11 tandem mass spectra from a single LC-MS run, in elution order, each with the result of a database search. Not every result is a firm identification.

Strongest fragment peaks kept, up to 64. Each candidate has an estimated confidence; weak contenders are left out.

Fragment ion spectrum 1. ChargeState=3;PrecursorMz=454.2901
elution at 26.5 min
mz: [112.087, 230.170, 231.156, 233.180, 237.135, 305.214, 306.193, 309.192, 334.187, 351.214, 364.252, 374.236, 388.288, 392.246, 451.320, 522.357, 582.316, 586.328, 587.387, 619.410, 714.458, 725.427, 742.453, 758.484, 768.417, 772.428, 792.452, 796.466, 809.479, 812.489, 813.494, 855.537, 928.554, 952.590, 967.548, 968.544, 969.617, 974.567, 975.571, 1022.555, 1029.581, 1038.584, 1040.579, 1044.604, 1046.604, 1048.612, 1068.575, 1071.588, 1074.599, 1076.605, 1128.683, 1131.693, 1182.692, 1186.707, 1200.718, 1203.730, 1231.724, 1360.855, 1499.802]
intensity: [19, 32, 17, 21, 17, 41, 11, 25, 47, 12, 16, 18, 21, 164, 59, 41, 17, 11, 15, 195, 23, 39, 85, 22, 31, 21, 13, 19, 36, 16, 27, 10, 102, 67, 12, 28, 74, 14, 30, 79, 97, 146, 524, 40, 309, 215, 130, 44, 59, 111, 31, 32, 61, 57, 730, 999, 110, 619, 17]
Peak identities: 451.320 y1 +K(tmtpro), 522.357 y2 +A, 619.410 y3 +P, 969.617 y6 +PPR, 392.246 b1 +(tmtpro)-S, 742.453 b4 +PPR, 758.484 y4-17, 855.537 y5-17, 952.590 y6-17, 725.427 b4-17, 364.252 a1, 714.458 a4, 1360.855 prec, 112.087 R-17 immonium, 305.214 tag ion
Assignment: (tmtpro)-SPPRPAK(tmtpro)
Assignment confidence: 70%

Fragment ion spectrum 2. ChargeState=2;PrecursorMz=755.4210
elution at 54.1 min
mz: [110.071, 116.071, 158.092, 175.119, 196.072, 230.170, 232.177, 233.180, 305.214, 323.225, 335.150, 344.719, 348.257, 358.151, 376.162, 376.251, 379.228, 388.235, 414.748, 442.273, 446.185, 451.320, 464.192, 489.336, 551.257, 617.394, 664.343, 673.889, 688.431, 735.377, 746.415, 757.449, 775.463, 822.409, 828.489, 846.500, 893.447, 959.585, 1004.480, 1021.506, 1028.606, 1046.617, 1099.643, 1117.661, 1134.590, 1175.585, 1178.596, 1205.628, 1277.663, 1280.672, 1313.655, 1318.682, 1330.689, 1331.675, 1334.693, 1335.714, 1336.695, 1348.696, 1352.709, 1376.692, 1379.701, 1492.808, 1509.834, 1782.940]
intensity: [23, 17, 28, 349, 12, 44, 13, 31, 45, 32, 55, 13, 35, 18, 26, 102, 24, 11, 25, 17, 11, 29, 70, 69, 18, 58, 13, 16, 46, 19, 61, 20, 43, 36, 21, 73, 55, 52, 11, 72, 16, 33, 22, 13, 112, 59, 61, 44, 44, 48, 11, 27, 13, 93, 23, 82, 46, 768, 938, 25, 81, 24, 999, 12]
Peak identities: 175.119 y1 +R, 551.257 y4 +SAW(diox), 664.343 y5 +L, 735.377 y6 +A, 822.409 y7 +S, 893.447 y8 +A, 1021.506 y9 +Q, 1134.590 y10 +L, 376.251 b1 +(tmtpro)-A, 489.336 b2 +L, 617.394 b3 +Q, 688.431 b4 +A, 775.463 b5 +S, 846.500 b6 +A, 959.585 b7 +L, 1046.617 b8 +S, 1117.661 b9 +A, 1335.714 b10 +W(diox), 158.092 y1-17, 376.162 y2-17, 1004.480 y9-17, 757.449 b5-18, 828.489 b6-18, 1028.606 b8-18, 1099.643 b9-18, 348.257 a1, 746.415 prec-18(2+), 1509.834 prec, 305.214 tag ion
Assignment: (tmtpro)-ALQASALSAW(diox)R
Assignment confidence: 90%
Elemental formula: C60[13C]7H109N17[15N]2O20 | Mass error: +0.2 ppm | Backbone bonds with an ion: 10 of 10 | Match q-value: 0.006 | Protein match: Fructose-bisphosphate aldolase C (Aldoc, P09117) | Position in protein: 305-315 | Protein's organism: Rattus norvegicus | Stretches of unproven order: none

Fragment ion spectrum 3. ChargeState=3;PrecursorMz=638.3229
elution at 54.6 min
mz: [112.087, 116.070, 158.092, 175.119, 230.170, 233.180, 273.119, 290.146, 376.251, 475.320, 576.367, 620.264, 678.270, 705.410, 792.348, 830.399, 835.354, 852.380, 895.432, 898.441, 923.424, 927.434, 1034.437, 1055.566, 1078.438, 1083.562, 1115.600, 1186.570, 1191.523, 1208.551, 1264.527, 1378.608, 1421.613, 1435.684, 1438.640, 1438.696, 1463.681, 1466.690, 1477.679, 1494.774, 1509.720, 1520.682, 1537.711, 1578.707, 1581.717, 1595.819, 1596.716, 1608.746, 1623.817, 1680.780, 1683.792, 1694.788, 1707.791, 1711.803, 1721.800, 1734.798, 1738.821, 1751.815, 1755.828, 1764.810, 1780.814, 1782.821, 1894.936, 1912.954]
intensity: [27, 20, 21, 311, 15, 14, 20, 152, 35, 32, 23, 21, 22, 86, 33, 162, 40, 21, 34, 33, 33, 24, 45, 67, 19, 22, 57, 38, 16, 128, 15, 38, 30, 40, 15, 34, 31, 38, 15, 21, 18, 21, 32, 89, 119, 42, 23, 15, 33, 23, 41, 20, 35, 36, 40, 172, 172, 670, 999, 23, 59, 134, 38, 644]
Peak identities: 175.119 y1 +R, 290.146 y2 +D, 620.264 y5 +SNE, 830.399 y7 +PL, 1208.551 y10 +LNE(na), 1438.640 y12 +TE, 1537.711 y13 +V, 376.251 b1 +(tmtpro)-A, 475.320 b2 +V, 576.367 b3 +T, 705.410 b4 +E, 1083.562 b7 +LNE(na), 1494.774 b11, 1623.817 b12 +E, 158.092 y1-17, 273.119 y2-17, 1078.438 y9-17, 1191.523 y10-17, 1421.613 y12-17, 1520.682 y13-17, 1055.566 a7, 1595.819 a12, 1912.954 prec, 112.087 R-17 immonium
Assignment: (tmtpro)-AVTELNEPLSNEDR + a sodium ion in place of a proton (+21.982 Da) (site open)
Assignment confidence: 90%
Protein match: 14-3-3 protein eta (Ywhah, P68511) | Position in protein: 29-42 | Protein's organism: Rattus norvegicus

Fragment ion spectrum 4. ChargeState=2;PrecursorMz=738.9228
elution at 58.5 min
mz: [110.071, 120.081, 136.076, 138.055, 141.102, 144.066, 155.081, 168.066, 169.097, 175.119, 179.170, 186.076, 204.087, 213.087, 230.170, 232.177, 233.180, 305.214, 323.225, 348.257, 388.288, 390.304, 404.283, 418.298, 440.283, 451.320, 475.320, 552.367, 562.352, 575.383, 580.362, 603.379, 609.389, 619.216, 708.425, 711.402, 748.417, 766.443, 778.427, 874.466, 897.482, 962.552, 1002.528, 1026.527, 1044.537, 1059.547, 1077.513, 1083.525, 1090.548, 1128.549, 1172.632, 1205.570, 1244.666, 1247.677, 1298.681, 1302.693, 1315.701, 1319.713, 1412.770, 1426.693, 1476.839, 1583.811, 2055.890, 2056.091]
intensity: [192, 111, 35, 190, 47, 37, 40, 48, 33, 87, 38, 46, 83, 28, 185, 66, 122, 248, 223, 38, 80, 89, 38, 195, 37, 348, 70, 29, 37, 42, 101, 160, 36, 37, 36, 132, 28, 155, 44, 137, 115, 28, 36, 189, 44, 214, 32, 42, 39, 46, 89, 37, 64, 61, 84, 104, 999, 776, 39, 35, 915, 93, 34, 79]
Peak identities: 451.320 y1 +K(tmtpro), 580.362 y2 +E, 711.402 y3 +M, 874.466 y4 +Y, 1002.528 y5 +Q, 1059.547 y6 +G, 418.298 b1 +(tmtpro)-L, 475.320 b2 +G, 603.379 b3 +Q, 766.443 b4 +Y, 897.482 b5 +M, 1026.527 b6 +E, 562.352 y2-18, 390.304 a1, 575.383 a3, 1476.839 prec, 136.076 Y immonium, 305.214 tag ion
Assignment: (tmtpro)-LGQYMEK(tmtpro)
Assignment confidence: 99%
Elemental formula: C54[13C]14H111N11[15N]4O18S | Mass error: +0.5 ppm | Backbone bonds with an ion: 6 of 6 | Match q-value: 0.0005 | Protein match: Extended synaptotagmin-1 (Esyt1, Q9Z1X1) | Position in protein: 145-151 | Protein's organism: Rattus norvegicus | Peptide ends: one end was not made by the enzyme | Stretches of unproven order: none

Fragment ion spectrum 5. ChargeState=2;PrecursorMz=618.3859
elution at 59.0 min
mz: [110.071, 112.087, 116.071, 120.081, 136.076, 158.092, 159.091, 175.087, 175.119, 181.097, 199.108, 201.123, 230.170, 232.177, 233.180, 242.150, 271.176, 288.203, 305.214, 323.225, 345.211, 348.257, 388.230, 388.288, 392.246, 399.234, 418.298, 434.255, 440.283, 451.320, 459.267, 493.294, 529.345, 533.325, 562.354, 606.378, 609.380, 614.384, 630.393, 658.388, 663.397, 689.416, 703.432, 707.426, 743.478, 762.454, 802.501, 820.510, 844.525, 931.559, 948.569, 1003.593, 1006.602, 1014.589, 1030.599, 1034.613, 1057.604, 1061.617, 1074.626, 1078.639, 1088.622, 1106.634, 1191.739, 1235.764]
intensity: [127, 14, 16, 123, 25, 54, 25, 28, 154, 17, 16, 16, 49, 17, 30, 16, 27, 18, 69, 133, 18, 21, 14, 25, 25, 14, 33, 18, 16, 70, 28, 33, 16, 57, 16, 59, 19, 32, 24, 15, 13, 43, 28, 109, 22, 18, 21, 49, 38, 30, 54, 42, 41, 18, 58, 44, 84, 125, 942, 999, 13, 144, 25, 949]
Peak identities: 175.119 y1 +R, 288.203 y2 +L, 529.345 y4 +LQ, 630.393 y5 +T, 743.478 y6 +I, 844.525 y7 +T, 392.246 b1 +(tmtpro)-S, 493.294 b2 +T, 606.378 b3 +I, 707.426 b4 +T, 820.510 b5 +L, 948.569 b6 +Q, 158.092 y1-17, 271.176 y2-17, 399.234 y3-17, 689.416 b4-18, 802.501 b5-18, 609.380 prec-18(2+), 1235.764 prec, 112.087 R-17 immonium, 305.214 tag ion
Assignment: (tmtpro)-STITLQLR
Assignment confidence: 90%
Elemental formula: C48[13C]7H99N13[15N]2O16 | Mass error: +0.2 ppm | Backbone bonds with an ion: 7 of 7 | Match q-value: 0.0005 | Protein match: Cadherin EGF LAG seven-pass G-type receptor 2 (Celsr2, Q9QYP2) | Position in protein: 887-894 | Protein's organism: Rattus norvegicus | Stretches of unproven order: none

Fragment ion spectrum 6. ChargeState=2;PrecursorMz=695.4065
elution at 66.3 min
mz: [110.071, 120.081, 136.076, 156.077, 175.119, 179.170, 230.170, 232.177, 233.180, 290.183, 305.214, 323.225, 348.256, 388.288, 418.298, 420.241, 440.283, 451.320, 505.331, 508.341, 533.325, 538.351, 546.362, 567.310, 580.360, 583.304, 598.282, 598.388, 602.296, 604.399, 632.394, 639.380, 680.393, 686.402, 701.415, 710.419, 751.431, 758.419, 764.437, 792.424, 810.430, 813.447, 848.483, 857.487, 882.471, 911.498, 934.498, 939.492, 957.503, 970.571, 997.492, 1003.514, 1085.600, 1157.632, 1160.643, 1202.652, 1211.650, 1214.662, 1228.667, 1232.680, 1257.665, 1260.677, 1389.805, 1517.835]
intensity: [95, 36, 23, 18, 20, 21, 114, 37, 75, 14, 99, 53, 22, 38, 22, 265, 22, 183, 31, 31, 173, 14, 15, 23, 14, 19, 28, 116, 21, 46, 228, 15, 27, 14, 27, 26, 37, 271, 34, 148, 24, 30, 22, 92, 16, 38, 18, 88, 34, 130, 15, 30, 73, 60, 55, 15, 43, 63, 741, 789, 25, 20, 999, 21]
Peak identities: 451.320 y1 +K(tmtpro), 508.341 y2 +G, 639.380 y3 +M, 710.419 y4 +A, 970.571 y6 +FI, 420.241 b1 +(tmtpro)-N(deam), 567.310 b2 +F, 680.393 b3 +I, 751.431 b4 +A, 882.471 b5 +M, 939.492 b6 +G, 911.498 a6, 686.402 prec-18(2+), 1389.805 prec, 120.081 F immonium, 305.214 tag ion
Assignment: (tmtpro)-N(deam)FIAMGK(tmtpro)
Assignment confidence: 85%
Elemental formula: C51[13C]14H106N10[15N]4O16S | Mass error: +0.1 ppm | Backbone bonds with an ion: 6 of 6 | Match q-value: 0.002 | Protein match: BAR/IMD domain-containing adapter protein 2 (Baiap2, Q6GMN2) | Position in protein: 30-36 | Protein's organism: Rattus norvegicus | Stretches of unproven order: none

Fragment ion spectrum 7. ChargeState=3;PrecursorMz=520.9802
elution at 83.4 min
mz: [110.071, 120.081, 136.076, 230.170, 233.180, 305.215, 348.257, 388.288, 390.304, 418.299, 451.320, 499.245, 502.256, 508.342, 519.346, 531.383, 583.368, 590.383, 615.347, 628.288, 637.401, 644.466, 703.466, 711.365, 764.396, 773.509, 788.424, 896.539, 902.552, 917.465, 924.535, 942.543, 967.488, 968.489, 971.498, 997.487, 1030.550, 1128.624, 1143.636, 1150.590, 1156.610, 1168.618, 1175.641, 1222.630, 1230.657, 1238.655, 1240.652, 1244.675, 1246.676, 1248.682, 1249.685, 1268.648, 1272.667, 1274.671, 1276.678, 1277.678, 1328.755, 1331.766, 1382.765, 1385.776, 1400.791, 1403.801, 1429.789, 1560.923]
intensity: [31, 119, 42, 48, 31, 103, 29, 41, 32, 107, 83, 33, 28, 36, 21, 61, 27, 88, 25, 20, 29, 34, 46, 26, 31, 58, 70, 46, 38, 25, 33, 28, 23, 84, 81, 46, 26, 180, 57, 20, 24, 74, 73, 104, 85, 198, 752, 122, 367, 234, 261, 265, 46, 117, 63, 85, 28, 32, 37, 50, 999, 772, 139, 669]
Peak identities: 451.320 y1 +K(tmtpro), 637.401 y2 +W, 788.424 y3 +E(na), 917.465 y4 +E, 1030.550 y5 +I, 1143.636 y6 +L, 418.299 b1 +(tmtpro)-I, 531.383 b2 +L, 644.466 b3 +I, 773.509 b4 +E, 924.535 b5 +E(na), 390.304 a1, 896.539 a5, 1560.923 prec, 305.215 tag ion
Assignment: (tmtpro)-ILIEEWK(tmtpro) with a sodium ion in place of a proton (+21.982 Da) (unlocalised)
Assignment confidence: 40%

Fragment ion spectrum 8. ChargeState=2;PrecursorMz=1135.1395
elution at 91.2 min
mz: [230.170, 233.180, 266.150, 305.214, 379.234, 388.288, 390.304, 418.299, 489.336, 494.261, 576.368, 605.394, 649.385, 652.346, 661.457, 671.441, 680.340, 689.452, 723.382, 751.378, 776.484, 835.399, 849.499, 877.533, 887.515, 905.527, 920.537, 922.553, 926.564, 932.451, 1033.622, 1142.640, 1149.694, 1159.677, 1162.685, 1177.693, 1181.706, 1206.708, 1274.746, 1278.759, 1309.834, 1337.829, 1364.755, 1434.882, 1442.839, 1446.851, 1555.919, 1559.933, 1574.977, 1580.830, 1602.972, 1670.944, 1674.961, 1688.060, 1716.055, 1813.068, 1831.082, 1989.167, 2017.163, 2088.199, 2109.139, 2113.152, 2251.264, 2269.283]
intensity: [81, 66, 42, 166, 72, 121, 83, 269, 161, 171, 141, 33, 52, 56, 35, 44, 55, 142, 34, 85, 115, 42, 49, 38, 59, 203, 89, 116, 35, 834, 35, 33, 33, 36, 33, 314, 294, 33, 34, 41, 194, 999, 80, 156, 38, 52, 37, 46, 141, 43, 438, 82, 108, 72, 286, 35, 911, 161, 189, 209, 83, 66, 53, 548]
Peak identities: 835.399 y7, 932.451 y8 +P, 1364.755 y9 +K(tmtpro), 1580.830 y11 +SE, 418.299 b1 +(tmtpro)-L, 489.336 b2 +A, 576.368 b3 +S, 689.452 b4 +L, 776.484 b5 +S, 905.527 b6 +E, 1337.829 b7 +K(tmtpro), 1434.882 b8 +P, 1602.972 b10 +PA, 1716.055 b11 +I, 1831.082 b12 +D, 2017.163 b13 +W, 2088.199 b14 +A, 671.441 b4-18, 887.515 b6-18, 1813.068 b12-18, 390.304 a1, 661.457 a4, 877.533 a6, 1309.834 a7, 1574.977 a10, 1688.060 a11, 1989.167 a13, 2269.283 prec, 266.150 int PPA, 379.234 int PPAI, 494.261 int PPAID, 649.385 int SEK(tmtpro), 680.340 int PPAIDW, 305.214 tag ion
Assignment: (tmtpro)-LASLSEK(tmtpro)PPAIDWAY
Assignment confidence: 99%
Elemental formula: C94[13C]14H167N19[15N]4O29 | Mass error: -0.3 ppm | Backbone bonds with an ion: 13 of 14 | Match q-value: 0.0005 | Peptide ends: one end was not made by the enzyme | Stretches of unproven order: P9-A10

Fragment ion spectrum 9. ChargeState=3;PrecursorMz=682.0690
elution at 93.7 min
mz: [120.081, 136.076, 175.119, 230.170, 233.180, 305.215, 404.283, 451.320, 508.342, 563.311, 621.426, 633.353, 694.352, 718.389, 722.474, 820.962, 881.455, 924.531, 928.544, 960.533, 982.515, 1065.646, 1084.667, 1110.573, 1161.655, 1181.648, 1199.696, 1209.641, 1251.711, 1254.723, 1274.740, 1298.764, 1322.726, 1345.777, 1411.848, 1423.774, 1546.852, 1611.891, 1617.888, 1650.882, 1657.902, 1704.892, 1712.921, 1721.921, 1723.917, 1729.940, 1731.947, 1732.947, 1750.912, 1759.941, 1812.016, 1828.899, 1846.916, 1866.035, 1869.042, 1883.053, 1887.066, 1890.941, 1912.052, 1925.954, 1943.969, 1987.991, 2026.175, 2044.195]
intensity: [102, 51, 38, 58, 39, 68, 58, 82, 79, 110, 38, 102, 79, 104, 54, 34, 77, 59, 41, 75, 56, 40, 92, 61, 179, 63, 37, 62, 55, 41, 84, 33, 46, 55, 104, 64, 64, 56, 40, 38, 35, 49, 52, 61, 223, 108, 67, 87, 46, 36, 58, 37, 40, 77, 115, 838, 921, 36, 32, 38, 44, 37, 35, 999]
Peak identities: 451.320 y1 +K(tmtpro), 508.342 y2 +G, 621.426 y3 +I, 722.474 y4 +T, 1199.696 y8, 1298.764 y9 +V, 1411.848 y10 +I, 820.962 y12(2+) +ND, 404.283 b1 +(tmtpro)-V, 633.353 b3 +ND, 982.515 b6 +IVD(na), 1110.573 b7 +Q, 1209.641 b8 +V, 1322.726 b9 +I, 1423.774 b10 +T, 1181.648 a8, 2044.195 prec, 305.215 tag ion
Assignment: (tmtpro)-VNDIVDQVITIGK(tmtpro) plus a sodium ion in place of a proton (+21.982 Da), site not determined
Assignment confidence: 40%

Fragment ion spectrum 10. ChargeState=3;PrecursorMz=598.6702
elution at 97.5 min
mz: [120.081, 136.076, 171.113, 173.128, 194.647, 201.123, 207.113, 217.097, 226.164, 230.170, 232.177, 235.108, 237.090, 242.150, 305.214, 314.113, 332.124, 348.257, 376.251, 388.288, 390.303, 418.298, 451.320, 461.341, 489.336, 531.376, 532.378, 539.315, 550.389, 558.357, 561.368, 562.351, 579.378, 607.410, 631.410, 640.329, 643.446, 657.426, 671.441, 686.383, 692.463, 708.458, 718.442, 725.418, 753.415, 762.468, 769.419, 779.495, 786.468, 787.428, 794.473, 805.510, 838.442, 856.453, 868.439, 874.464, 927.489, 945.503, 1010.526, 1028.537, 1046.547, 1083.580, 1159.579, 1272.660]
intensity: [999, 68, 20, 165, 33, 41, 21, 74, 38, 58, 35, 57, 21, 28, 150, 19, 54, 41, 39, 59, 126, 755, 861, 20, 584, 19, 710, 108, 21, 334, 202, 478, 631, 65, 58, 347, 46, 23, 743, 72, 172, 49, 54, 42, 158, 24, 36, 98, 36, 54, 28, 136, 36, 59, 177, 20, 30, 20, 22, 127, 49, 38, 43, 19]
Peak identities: 451.320 y1 +K(tmtpro), 226.164 y1(2+), 579.378 y2 +Q, 692.463 y3 +L, 779.495 y4 +S, 418.298 b1 +(tmtpro)-I, 489.336 b2 +A, 640.329 b3 +C(triox), 753.415 b4 +L, 868.439 b5 +D, 561.368 y2-18, 562.351 y2-17, 762.468 y4-17, 390.303 a1, 461.341 a2, 725.418 a4, 173.128 int SL-28, 201.123 int SL, 207.113 int FS-28, 217.097 int FS-18, 235.108 int FS, 242.150 int LQ, 120.081 F immonium, 305.214 tag ion
Assignment: (tmtpro)-IAC(triox)LDFSLQK(tmtpro)
Assignment confidence: 90%
Elemental formula: C67[13C]14H134N14[15N]4O24S | Mass error: -0.1 ppm | Backbone bonds with an ion: 9 of 9 | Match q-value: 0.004 | Protein match: T-complex protein 1 subunit alpha (Tcp1, P28480) | Position in protein: 234-243 | Protein's organism: Rattus norvegicus | Stretches of unproven order: none

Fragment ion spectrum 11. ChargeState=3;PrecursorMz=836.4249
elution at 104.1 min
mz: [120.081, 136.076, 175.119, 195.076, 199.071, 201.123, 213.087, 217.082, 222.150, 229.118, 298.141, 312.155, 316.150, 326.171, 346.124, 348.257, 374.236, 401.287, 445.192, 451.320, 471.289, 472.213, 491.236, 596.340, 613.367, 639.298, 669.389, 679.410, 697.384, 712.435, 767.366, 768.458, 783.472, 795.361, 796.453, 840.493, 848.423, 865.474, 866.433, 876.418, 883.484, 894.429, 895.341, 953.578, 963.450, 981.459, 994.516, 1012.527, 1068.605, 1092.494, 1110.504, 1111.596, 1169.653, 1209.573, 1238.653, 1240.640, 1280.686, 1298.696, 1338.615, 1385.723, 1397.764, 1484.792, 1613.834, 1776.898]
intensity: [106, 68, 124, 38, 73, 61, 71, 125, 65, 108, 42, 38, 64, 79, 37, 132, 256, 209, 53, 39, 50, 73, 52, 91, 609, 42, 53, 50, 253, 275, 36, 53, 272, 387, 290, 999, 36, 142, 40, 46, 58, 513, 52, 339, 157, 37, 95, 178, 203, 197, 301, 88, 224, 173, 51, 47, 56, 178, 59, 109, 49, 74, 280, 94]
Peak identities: 175.119 y1 +R, 401.287 y3 +LL, 613.367 y5 +PD, 712.435 y6 +V, 783.472 y7 +A, 840.493 y8 +G, 953.578 y9 +L, 1068.605 y10 +D, 1169.653 y11 +T, 1298.696 y12 +E, 1397.764 y13 +V, 1613.834 y15 +SE, 472.213 b1 +(tmtpro)-S(ph), 795.361 b4 +PPE, 894.429 b5 +V, 981.459 b6 +S, 1110.504 b7 +E, 1209.573 b8 +V, 1338.615 b9 +E, 596.340 y5-17, 1280.686 y12-18, 471.289 b2-98, 697.384 b4-98, 796.453 b5-98, 876.418 b5-18, 883.484 b6-98, 963.450 b6-18, 1012.527 b7-98, 1092.494 b7-18, 1111.596 b8-98, 1240.640 b9-98, 767.366 a4, 866.433 a5, 199.071 int SE-18, 201.123 int EV-28, 213.087 int PD, 217.082 int SE, 229.118 int EV, 298.141 int EVS-18, 312.155 int VPD, 316.150 int EVS, 326.171 int PEV, 346.124 int ETD, 445.192 int EVSE, 639.298 int PPEVSE
Assignment: (tmtpro)-S(ph)PPEVSEVETDLGAVPDLLR
Assignment confidence: 99%
Elemental formula: C100[13C]7H177N24[15N]2O40P | Mass error: +0.0 ppm | Backbone bonds with an ion: 15 of 19 | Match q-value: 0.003 | Stretches of unproven order: P2-E4, P16-D17

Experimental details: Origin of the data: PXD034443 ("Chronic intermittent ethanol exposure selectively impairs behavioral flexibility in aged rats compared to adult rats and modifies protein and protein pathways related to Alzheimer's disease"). The biological material was derived from Rattus norvegicus. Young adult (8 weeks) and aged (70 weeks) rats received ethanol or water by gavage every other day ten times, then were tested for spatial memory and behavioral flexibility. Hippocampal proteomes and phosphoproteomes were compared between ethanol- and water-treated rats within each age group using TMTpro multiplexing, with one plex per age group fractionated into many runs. The sample: material: hippocampus; time: aged (70 weeks old at start); tmt mix: ethanol gavage and water gavage rats; fraction: 10. The digest was prepared with trypsin. Spectra from Q Exactive HF.